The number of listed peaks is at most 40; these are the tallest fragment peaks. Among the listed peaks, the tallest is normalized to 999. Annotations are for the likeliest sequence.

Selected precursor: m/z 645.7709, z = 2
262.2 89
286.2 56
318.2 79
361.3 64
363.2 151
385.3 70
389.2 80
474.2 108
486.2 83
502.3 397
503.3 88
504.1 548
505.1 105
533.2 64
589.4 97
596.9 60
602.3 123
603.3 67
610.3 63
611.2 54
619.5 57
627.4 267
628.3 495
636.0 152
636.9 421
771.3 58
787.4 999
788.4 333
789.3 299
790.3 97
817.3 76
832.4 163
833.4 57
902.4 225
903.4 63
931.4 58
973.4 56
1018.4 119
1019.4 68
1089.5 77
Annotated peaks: y4 502.3, y5 +T 603.3, y7 +PS 787.4, y8 +D 902.4, y9 +A 973.4, y11^2 +DD 602.3, b3 +SDD 318.2, b4 +A 389.2, b5 +D 504.1, y7-H2O^2 385.3, b5-H2O 486.2, b8-H2O 771.3, parent-H2O^2 636.9, y4 iso1 503.3, b5 iso1 505.1, y7 iso1 788.4, y8 iso1 903.4
Interpretation: SDDADPSTPEEK - 0.99
Modifications: none
Calculated monoisotopic mass: 1289.5259 Da
Precursor error: +1.0 ppm
Share of listed intensity explained: 58%
Bonds covered: 6 of 11

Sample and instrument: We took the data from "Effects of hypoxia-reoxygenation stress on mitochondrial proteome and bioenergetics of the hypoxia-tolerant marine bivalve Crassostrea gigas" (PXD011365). The sample was obtained from Magallana gigas. Experimental condition: material: gill mitochondria; extract: phosphoprotein-enriched mitochondrial proteins. Protease for the digest: trypsin. The fragment scans are low resolution (about ±0.5 m/z).